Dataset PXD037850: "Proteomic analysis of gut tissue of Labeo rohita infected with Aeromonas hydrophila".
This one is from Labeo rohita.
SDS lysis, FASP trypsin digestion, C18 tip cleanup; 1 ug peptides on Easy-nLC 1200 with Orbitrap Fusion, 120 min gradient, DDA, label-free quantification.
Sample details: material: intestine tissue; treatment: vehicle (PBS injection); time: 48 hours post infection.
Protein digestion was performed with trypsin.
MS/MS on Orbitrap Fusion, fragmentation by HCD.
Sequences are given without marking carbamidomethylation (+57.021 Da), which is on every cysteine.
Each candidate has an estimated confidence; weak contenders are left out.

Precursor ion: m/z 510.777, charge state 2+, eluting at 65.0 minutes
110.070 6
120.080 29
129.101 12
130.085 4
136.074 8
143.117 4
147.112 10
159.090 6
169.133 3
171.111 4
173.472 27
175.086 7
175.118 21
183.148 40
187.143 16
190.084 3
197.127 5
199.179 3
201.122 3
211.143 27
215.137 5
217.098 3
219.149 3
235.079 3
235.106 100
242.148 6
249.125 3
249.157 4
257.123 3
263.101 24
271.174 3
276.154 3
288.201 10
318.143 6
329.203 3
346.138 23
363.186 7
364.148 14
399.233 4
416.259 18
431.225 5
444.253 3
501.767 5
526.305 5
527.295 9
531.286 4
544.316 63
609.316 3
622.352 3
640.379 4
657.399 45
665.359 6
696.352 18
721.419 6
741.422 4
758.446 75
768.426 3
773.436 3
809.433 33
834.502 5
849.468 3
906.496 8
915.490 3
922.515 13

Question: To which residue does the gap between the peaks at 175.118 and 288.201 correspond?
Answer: A difference of 113.083 is observed; it matches leucine or isoleucine (L/I), residue mass 113.084.

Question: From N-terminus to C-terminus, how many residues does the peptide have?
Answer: Residues: 8.

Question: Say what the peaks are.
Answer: 175.118 (y1 +R), 288.201 (y2 +L), 416.259 (y3 +Q), 544.316 (y4 +Q), 657.399 (y5 +L), 329.203 (y5++), 758.446 (y6 +T), 263.101 (b2 +DF), 364.148 (b3 +T), 271.174 (y2-NH3), 399.233 (y3-NH3), 526.305 (y4-H2O), 527.295 (y4-NH3), 640.379 (y5-NH3), 741.422 (y6-NH3), 444.253 (y7-H2O++), 346.138 (b3-H2O), 235.106 (a2), 501.767 (precursor-H2O++), 187.143 (internal TL-CO), 197.127 (internal TL-H2O), 215.137 (internal TL), 242.148 (internal LQ), 257.123 (internal QQ), 120.080 (immonium F)

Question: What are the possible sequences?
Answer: DFTLQQLR (99%)

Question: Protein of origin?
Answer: Membrane-associated progesterone receptor component 2 (H4Q32_011085, A0ABQ8LVE4), residues 80 to 87.

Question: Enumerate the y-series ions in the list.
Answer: y1, y2, y3, y4, y5 and y6.

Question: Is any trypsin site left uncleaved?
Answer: No, none.